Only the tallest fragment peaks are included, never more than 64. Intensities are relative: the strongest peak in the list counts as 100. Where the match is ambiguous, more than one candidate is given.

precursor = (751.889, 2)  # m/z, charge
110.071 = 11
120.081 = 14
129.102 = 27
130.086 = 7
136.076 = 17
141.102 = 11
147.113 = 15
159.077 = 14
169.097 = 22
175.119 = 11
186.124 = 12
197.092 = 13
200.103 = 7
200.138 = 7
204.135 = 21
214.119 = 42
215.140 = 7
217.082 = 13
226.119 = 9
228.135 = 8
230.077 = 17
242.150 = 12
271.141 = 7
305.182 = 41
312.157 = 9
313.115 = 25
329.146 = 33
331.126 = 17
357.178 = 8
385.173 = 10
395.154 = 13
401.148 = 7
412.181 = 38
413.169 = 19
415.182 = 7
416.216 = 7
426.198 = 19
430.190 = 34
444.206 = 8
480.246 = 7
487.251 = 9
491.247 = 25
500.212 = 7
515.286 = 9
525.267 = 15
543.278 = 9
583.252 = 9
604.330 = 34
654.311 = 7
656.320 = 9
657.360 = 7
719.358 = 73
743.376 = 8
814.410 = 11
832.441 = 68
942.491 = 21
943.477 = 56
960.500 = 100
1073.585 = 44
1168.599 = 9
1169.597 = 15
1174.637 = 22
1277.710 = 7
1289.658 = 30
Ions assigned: y1+ +K (147.113) | y2+ +G (204.135) | y3+ +T (305.182) | y4+ +E[+57.0215] (491.247) | y5+ +L (604.330) | y6+ +D (719.358) | y7+ +I (832.441) | y8+ +Q (960.500) | y9+ +I (1073.585) | y10+ +T (1174.637) | y11+ +D (1289.658) | b2+ +VN (214.119) | b3+ +D (329.146) | b4+ +T (430.190) | b5+ +I (543.278) | y1-H2O+ (129.102) | y1-NH3+ (130.086) | y8-H2O+ (942.491) | y8-NH3+ (943.477) | b2-NH3+ (197.092) | b4-H2O+ (412.181) | b4-NH3+ (413.169) | b5-H2O+ (525.267) | b6-NH3+ (654.311) | a2+ (186.124) | a5+ (515.286) | p-NH3++ (743.376) | internal TG (159.077) | internal TI (215.140) | internal DT (217.082) | internal ND (230.077) | internal IQ (242.150) | internal NDT-H2O (313.115) | internal NDT (331.126) | internal QID (357.178) | internal DLE[+57.0215] (415.182) | internal NDTI (444.206)
Candidates:
- VNDTIQIDLE[+57.0215]TGK - probable
PTMs: carbamidomethylation on E10 | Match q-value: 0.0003 | Protein's organism: Homo sapiens

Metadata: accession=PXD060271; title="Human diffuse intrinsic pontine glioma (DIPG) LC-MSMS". The sample derives from Homo sapiens. Recorded for this sample: material: cells; extract: anti-Flag immunoprecipitation. Peptides were produced with trypsin as the protease. For these measurements the instrument was Q Exactive HF and fragmentation was done by HCD.